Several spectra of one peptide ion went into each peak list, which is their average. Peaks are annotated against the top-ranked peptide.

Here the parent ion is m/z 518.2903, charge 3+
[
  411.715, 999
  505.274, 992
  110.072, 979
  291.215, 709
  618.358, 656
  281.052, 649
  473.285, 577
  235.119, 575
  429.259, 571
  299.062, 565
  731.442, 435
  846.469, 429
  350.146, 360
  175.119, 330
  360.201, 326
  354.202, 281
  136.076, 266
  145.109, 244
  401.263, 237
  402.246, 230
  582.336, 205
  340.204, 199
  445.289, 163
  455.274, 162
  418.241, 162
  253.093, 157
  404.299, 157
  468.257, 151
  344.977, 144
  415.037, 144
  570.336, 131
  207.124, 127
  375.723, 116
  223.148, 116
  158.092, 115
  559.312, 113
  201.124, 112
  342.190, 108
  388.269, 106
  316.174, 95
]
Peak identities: {"y1 +R": 175.12, "y4 +AAT": 418.24, "y5 +S": 505.27, "y6 +I": 618.36, "y7 +L": 731.44, "y8 +D": 846.47, "b2 +(+144.10)-NT": 360.20, "b3 +I": 473.29, "b4 +P": 570.34, "b5^2 +H": 354.20, "b6^2 +D": 411.72, "b7^2 +L": 468.26, "y1-NH3": 158.09, "b2-H2O": 342.19, "b3-H2O": 455.27, "b9-H2O^2": 559.31, "a3": 445.29, "int. IS": 201.12, "int. PH-CO": 207.12, "int. PH": 235.12, "int. HD": 253.09, "int. PHD": 350.15, "H immonium": 110.07, "intact tag": 145.11}
Plausible peptides:
- (+144.10)-NTIPHDLISAATR | 0.99
Formula: C64[13C]3H113N20[15N]O21
Calculated monoisotopic mass: 1551.8491 Da
Bonds covered: 9 of 12
Order not fixed by the main ion series: N1-T2, A10-T12

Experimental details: Species: Plasmodium falciparum. Fragmentation = HCD.